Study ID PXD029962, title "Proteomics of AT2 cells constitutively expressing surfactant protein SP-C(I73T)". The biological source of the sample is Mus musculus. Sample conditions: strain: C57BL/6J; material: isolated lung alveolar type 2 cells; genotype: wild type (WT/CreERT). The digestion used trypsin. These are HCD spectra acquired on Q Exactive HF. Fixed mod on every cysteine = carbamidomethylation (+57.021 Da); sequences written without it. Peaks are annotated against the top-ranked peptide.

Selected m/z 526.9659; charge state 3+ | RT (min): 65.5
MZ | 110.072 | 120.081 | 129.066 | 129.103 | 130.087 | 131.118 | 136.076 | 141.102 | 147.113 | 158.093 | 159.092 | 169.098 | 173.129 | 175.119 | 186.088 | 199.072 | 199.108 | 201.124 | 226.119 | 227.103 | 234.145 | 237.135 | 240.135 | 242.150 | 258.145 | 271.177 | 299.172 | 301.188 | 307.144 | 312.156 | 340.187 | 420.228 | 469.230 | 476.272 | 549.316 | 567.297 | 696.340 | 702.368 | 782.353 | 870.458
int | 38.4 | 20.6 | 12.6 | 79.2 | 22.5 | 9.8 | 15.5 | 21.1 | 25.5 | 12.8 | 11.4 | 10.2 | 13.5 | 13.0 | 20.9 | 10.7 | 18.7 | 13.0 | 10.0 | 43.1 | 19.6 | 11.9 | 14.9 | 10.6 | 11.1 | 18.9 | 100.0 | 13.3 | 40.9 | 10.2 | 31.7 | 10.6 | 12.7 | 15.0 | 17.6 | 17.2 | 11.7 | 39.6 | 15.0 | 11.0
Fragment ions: 129.103 y1-H2O, 130.087 y1-NH3, 147.113 y1, 234.145 y2, 242.150 b2, 476.272 y4, 702.368 y6, 870.458 y8
Candidate peptides:
1. IQKPELPAPELESK	0.90
Chemical formula: C71H119N17O23; Calculated mass: 1577.8665 Da; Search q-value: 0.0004; Source protein: EF-hand domain-containing protein 1 (Efhc1, Q9D9T8); Residues: 535-548; Order taken from the database: I1-Q2, K3-L6, P7-A8, P9-E10, L11-E12